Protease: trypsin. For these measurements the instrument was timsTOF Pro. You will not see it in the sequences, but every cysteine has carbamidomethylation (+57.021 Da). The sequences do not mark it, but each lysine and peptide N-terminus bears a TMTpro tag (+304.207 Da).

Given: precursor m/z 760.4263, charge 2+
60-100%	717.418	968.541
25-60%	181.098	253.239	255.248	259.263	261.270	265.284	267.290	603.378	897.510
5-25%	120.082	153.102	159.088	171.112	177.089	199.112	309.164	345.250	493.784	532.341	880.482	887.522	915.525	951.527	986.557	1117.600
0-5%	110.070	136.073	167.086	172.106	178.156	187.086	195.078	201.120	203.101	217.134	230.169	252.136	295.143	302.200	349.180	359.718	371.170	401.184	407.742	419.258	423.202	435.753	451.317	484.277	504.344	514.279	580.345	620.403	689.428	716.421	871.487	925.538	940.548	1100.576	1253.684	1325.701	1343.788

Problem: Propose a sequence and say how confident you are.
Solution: NIANPTAMLLSA
P(correct): 99%
Also possible: none

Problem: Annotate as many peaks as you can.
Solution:
177.09	y2
401.18	internal PTAM
419.26	b1
504.34	a2
532.34	b2
603.38	b3
689.43	a4
717.42	b4
887.52	a6
897.51	b6-H2O
915.53	b6
968.54	b7-H2O
986.56	b7
1100.58	b8-NH3
1117.60	b8
1343.79	b10

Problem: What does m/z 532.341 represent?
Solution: The ion b2 accounts for m/z 532.341: the first 2 residues (NI), charge 1+.

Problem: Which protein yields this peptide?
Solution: Isocitrate dehydrogenase [NAD] subunit, mitochondrial (Idh3b, G3H450), residues 318 to 329.